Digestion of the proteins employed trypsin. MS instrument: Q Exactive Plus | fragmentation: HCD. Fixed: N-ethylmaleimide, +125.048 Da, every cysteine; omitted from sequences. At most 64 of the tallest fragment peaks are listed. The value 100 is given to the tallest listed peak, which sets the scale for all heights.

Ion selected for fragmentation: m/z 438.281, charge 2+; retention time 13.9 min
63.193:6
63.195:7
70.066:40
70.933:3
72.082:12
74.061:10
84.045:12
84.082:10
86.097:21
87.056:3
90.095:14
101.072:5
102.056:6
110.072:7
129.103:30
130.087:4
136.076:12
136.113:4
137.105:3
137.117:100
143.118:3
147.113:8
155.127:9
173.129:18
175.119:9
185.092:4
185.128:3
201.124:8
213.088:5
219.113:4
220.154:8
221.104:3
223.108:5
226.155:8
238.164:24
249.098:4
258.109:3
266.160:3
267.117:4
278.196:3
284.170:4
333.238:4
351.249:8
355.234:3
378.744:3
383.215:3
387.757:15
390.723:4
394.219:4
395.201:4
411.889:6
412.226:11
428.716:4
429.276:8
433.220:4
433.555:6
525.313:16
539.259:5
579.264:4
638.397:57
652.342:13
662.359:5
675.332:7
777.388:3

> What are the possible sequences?
1) TK(+8.01)LIQEK(+8.01) [0.99]

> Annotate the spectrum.
74.06  a_1
84.05  imm(E-H2O)
86.10  imm(L/I)
101.07  imm(Q)
102.06  imm(E)
137.12  y_1-H2O
155.13  y_1
220.15  b_2-H2O
238.16  b_2
266.16  y_2-H2O
284.17  y_2
333.24  b_3-H2O
351.25  b_3
355.23  LIQ internal
387.76  y_6 2+
394.22  y_3-H2O
395.20  y_3-NH3
412.23  y_3
429.28  precursor-H2O 2+
525.31  y_4
638.40  y_5

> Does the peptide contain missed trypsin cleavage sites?
Zero.

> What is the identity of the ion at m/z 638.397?
Peak m/z 638.397 -> y_5: the last 5 residues (LIQEK), charge 1+.

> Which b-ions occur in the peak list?
b2 and b3.

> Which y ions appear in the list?
y1, y2, y3, y4, y5 and y6.